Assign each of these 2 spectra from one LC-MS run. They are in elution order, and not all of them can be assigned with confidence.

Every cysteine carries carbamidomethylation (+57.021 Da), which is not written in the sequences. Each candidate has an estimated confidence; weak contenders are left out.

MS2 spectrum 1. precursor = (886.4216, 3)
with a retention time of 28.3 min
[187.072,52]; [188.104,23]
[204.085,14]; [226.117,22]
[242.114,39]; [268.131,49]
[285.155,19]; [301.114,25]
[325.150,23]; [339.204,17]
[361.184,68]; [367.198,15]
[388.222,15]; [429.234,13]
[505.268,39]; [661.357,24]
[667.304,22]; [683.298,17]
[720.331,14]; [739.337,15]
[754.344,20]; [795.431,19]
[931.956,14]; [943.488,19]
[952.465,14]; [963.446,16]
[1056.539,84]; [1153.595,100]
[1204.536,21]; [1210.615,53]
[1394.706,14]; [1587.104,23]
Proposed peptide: unassigned
Precursor neutral mass: 2656.243 Da

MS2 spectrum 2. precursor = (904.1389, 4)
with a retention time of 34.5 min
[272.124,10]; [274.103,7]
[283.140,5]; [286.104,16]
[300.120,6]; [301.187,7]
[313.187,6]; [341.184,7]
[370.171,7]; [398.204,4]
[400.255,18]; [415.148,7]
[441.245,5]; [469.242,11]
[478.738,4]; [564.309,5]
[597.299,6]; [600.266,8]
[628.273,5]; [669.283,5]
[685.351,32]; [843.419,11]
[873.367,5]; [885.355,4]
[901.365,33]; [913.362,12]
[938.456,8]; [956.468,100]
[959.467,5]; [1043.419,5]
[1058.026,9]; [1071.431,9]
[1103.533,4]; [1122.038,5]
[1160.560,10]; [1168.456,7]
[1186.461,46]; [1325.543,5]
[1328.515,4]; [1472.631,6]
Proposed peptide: DGTP(+15.99)GRDGEP(+15.99)GDP(+15.99)GEDGKP(+15.99)GDTGPQGFP(+15.99)GTP(+15.99)GDVGPK
Posterior probability: 30%
Not ruled out: none found
Precursor neutral mass: 3612.526 Da
Peak annotations: 272.124 [int(GTP(+15.99))] | 274.103 [b3+] | 283.140 [int(GPQ)] | 286.104 [int(P(+15.99)GD)] | 300.120 [int(GEP(+15.99))] | 301.187 [y3+] | 400.255 [y4+] | 415.148 [int(DGEP(+15.99))] | 478.738 [y10++] | 600.266 [int(P(+15.99)GEDGK)] | 685.351 [y7+] | 843.419 [y9+] | 873.367 [a9+] | 901.365 [b9+] | 938.456 [y10-H2O+] | 956.468 [y10+] | 1071.431 [b11+] | 1103.533 [y11+] | 1160.560 [y12+] | 1168.456 [b12-H2O+] | 1186.461 [b12+]

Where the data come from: The sample comes from Homo sapiens. Sample conditions: material: left anterior descending coronary artery, proximal segment. Proteolysis: trypsin. Note that the data were acquired on Q Exactive HF with HCD fragmentation.